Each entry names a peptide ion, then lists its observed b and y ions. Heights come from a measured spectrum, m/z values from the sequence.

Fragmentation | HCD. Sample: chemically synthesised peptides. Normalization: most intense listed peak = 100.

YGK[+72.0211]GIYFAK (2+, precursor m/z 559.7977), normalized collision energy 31
698.387, 100 [y6];
147.113, 80 [y1];
955.525, 75 [y8];
528.282, 64 [y4];
421.208, 55 [b3];
218.150, 52 [y2];
365.218, 33 [y3];
478.230, 30 [b4];
898.503, 28 [y7];
221.092, 23 [b2];
641.366, 23 [y5];
296.160, 10 [b5^2];
591.314, 8 [b5];
754.377, 3 [b6];
449.755, 3 [y7^2];
972.483, 1 [b8]

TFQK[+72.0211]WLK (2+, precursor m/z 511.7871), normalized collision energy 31
774.451, 100 [y5];
147.113, 63 [y1];
646.392, 48 [y4];
446.276, 35 [y3];
249.123, 29 [b2];
260.197, 21 [y2];
921.519, 19 [y6];
461.263, 17 [y6^2];
577.298, 9 [b4];
387.729, 5 [y5^2];
763.377, 5 [b5];
377.182, 3 [b3];
382.192, 3 [b5^2];
876.461, 2 [b6];
438.734, 2 [b6^2]

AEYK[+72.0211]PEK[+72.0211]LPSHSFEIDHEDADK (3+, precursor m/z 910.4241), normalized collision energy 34
1083.503, 100 [y18^2];
1626.703, 76 [y14];
201.087, 46 [b2];
714.305, 41 [y6];
870.397, 32 [y15^2];
813.855, 25 [y14^2];
147.113, 23 [y1];
1305.559, 21 [y11];
364.150, 21 [b3];
942.416, 20 [y8];
1218.527, 19 [y10];
829.332, 18 [y7];
577.246, 15 [y5];
333.177, 14 [y3];
1071.459, 13 [y9];
448.204, 11 [y4];
1442.618, 11 [y12];
721.813, 10 [y12^2]

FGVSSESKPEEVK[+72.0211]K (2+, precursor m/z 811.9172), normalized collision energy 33
801.435, 100 [y6];
347.229, 67 [y2];
205.097, 37 [b2];
1319.669, 36 [y11];
1016.562, 34 [y8];
1232.637, 26 [y10];
660.338, 23 [y11^2];
147.113, 21 [y1];
1276.606, 17 [b12];
738.383, 16 [y13^2];
1145.605, 15 [y9];
304.166, 15 [b3];
929.530, 15 [y7];
1177.537, 14 [b11];
446.297, 13 [y3];
822.399, 12 [b8];
391.198, 9 [b4];
575.340, 9 [y4];
1048.495, 9 [b10];
709.872, 8 [y12^2];
616.822, 7 [y10^2];
589.272, 7 [b11^2];
1476.722, 6 [b13];
508.785, 5 [y8^2];
573.306, 4 [y9^2];
478.230, 3 [b5];
607.272, 3 [b6]

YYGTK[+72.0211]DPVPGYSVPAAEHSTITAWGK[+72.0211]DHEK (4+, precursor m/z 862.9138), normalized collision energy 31
975.471, 100 [y17^2];
996.467, 42 [b8];
800.346, 37 [b6];
785.379, 24 [y6];
486.233, 23 [y7^2];
413.214, 22 [y3];
818.396, 17 [y22^3];
1068.521, 16 [y19^2];
1143.543, 16 [y9];
650.650, 16 [y17^3];
1227.090, 15 [y22^2];
971.458, 10 [y7];
1150.542, 9 [b10];
147.113, 9 [y1];
327.134, 8 [b2];
528.241, 8 [y4];
728.357, 7 [y5];
897.399, 7 [b7];
1150.053, 7 [y20^2];
1178.564, 6 [y21^2];
485.203, 6 [b4];
1025.005, 6 [y18^2];
926.945, 6 [y16^2];
685.319, 6 [b5];
1444.707, 6 [y12];
891.426, 6 [y15^2];
834.401, 5 [b15^2];
449.203, 5 [b7^2];
855.908, 5 [y14^2];
1581.766, 5 [y13];
1357.675, 4 [y11];
400.677, 4 [b6^2];
791.386, 4 [y13^2];
1042.495, 3 [y8];
572.275, 3 [y9^2];
343.163, 3 [b5^2];
798.883, 2 [b14^2];
276.155, 2 [y2];
1002.971, 2 [b18^2];
722.857, 2 [y12^2];
1949.935, 2 [y17];
521.751, 1 [y8^2];
1256.627, 1 [y10];
683.673, 1 [y18^3];
384.155, 1 [b3];
1482.722, 1 [y26^2];
1499.705, 1 [b13];
393.193, 1 [y6^2];
1101.514, 1 [b29^3];
1313.605, 1 [b11];
1153.552, 1 [b21^2];
575.774, 1 [b10^2];
1781.845, 1 [y15];
207.111, 1 [y3^2];
1022.500, 1 [y27^3];
1382.664, 1 [y25^2];
1710.808, 1 [y14];
1400.637, 1 [b12];
750.356, 1 [b13^2];
974.471, 1 [b26^3]

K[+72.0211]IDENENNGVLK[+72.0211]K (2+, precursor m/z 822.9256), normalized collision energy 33
1331.644, 100 [y11];
347.229, 54 [y2];
314.207, 51 [b2];
147.113, 44 [y1];
460.313, 42 [y3];
429.234, 38 [b3];
1087.574, 35 [y9];
1216.617, 23 [y10];
730.446, 21 [y6];
616.403, 21 [y5];
844.489, 20 [y7];
973.531, 20 [y8];
1444.728, 16 [y12];
801.362, 15 [b6];
559.381, 11 [y4];
558.277, 11 [b4]

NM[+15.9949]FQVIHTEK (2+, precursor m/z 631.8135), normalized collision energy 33
1001.541, 100 [y8];
262.086, 82 [b2];
514.262, 64 [y4];
147.113, 47 [y1];
726.414, 44 [y6];
854.473, 43 [y7];
627.346, 39 [y5];
377.203, 38 [y3];
276.155, 18 [y2];
409.154, 13 [b3];
537.213, 11 [b4];
574.792, 10 [y9^2]